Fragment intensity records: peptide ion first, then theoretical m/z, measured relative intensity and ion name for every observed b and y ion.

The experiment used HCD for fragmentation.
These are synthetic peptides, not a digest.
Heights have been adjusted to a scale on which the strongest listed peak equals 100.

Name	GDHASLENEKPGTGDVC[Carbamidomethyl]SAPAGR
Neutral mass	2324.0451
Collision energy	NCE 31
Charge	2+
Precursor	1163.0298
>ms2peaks
mass=175.1190, height=18 [y1]
mass=310.1146, height=12 [b3]
mass=381.1517, height=19 [b4]
mass=400.2303, height=24 [y4]
mass=468.1837, height=31 [b5]
mass=558.2994, height=4 [y6]
mass=581.2678, height=8 [b6]
mass=710.3104, height=36 [b7]
mass=718.3301, height=8 [y7]
mass=817.3985, height=23 [y8]
mass=824.3533, height=4 [b8]
mass=932.4254, height=10 [y9]
mass=953.3959, height=11 [b9]
mass=972.9576, height=13 [y19 2+]
mass=989.4469, height=2 [y10]
mass=1047.4633, height=2 [b21 2+]
mass=1077.0056, height=19 [y21 2+]
mass=1081.4908, height=44 [b10]
mass=1090.4946, height=10 [y11]
mass=1244.5688, height=100 [y13]
mass=1372.6638, height=25 [y14]
mass=1501.7064, height=5 [y15]
mass=1508.6611, height=5 [b15]
mass=1607.7296, height=8 [b16]
mass=1615.7493, height=6 [y16]
mass=1744.7919, height=13 [y17]
mass=1857.8760, height=5 [y18]
END

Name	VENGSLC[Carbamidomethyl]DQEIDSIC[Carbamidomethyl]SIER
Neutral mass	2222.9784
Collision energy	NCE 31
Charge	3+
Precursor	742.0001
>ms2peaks
mass=175.1190, height=70 [y1]
mass=209.1264, height=6 [y3 2+]
mass=229.1183, height=95 [b2]
mass=304.1616, height=13 [y2]
mass=332.6578, height=3 [y5 2+]
mass=343.1612, height=31 [b3]
mass=389.1998, height=6 [y6 2+]
mass=400.1827, height=7 [b4]
mass=417.2456, height=13 [y3]
mass=432.7158, height=12 [y7 2+]
mass=487.2147, height=12 [b5]
mass=490.2293, height=10 [y8 2+]
mass=504.2776, height=58 [y4]
mass=600.2988, height=21 [b6]
mass=664.3083, height=77 [y5]
mass=732.8354, height=60 [y12 2+]
mass=777.3923, height=32 [y6]
mass=875.3564, height=27 [b8]
mass=979.4513, height=100 [y8]
mass=1003.4149, height=6 [b9]
mass=1092.5354, height=15 [y9]
mass=1132.4575, height=2 [b10]
mass=1349.6366, height=3 [y11]
mass=1447.6006, height=3 [b13]
mass=1464.6635, height=1 [y12]
END

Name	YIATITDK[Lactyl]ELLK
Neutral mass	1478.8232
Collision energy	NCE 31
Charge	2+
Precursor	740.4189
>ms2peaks
mass=147.1128, height=82 [y1]
mass=260.1969, height=25 [y2]
mass=277.1547, height=63 [b2]
mass=348.1918, height=31 [b3]
mass=373.2809, height=8 [y3]
mass=409.2369, height=9 [y6 2+]
mass=449.2395, height=6 [b4]
mass=502.3235, height=16 [y4]
mass=516.3028, height=23 [y8 2+]
mass=667.3661, height=32 [b11 2+]
mass=702.4396, height=17 [y5]
mass=778.3981, height=2 [b7]
mass=817.4666, height=15 [y6]
mass=918.5142, height=68 [y7]
mass=978.5142, height=11 [b8]
mass=1031.5983, height=34 [y8]
mass=1107.5569, height=1 [b9]
mass=1132.6460, height=27 [y9]
mass=1203.6831, height=100 [y10]
mass=1316.7672, height=3 [y11]
END